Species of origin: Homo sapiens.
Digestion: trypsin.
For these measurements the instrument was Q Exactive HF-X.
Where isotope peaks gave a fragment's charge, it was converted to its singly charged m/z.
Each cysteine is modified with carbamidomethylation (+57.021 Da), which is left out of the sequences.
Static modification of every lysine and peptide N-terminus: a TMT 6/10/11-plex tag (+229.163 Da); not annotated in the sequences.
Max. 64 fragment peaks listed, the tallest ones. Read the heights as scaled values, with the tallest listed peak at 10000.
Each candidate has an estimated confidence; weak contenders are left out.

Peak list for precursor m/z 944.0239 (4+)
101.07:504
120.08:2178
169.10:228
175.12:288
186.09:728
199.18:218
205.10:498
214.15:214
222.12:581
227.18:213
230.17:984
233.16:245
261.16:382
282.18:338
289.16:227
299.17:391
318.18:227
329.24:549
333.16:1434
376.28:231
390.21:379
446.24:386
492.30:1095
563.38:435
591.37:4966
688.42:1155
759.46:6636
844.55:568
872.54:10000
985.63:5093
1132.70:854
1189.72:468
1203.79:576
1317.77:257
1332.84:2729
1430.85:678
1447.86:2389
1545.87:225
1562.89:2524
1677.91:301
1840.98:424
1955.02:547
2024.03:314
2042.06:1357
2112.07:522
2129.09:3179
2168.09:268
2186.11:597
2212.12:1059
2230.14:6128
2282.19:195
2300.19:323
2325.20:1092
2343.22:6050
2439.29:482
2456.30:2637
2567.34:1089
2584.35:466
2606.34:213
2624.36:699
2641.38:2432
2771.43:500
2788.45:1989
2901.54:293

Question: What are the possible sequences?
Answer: {"VYVPALIFGQLLTSSNYDDDEKKVTGGR": 0.99}

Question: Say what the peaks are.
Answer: 101.07 (Q immonium); 120.08 (F immonium); 169.10 (int. PA); 175.12 (y1+); 186.09 (int. GQ); 199.18 (int. LI-CO); 205.10 (int. FG); 227.18 (int. LI); 230.17 (tag ion); 233.16 (int. IF-CO); 261.16 (int. IF); 282.18 (int. PAL); 289.16 (y3+); 299.17 (int. GQL); 318.18 (int. IFG); 329.24 (b1+); 333.16 (int. FGQ); 390.21 (y4+); 446.24 (int. IFGQ); 492.30 (b2+); 563.38 (a3+); 591.37 (b3+); 688.42 (b4+); 759.46 (b5+); 844.55 (a6+); 872.54 (b6+); 985.63 (b7+); 1132.70 (b8+); 1189.72 (b9+); 1203.79 (y7+); 1317.77 (b10+); 1332.84 (y8+); 1430.85 (b11+); 1447.86 (y9+); 1545.87 (y10-NH3+); 1562.89 (y10+); 1677.91 (y11+); 1840.98 (y12+); 1955.02 (y13+); 2024.03 (y14-H2O+); 2042.06 (y14+); 2112.07 (y15-NH3+); 2129.09 (y15+); 2212.12 (y16-H2O+); 2230.14 (y16+); 2325.20 (y17-H2O+); 2343.22 (y17+); 2439.29 (y18-NH3+); 2456.30 (y18+); 2567.34 (y19-NH3+); 2584.35 (y19+); 2624.36 (y20-NH3+); 2641.38 (y20+); 2771.43 (y21-NH3+); 2788.45 (y21+); 2901.54 (y22+)

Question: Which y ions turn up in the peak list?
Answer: y1, y3, y4, y7, y8, y9, y10, y11, y12, y13, y14, y15, y16, y17, y18, y19, y20, y21 and y22.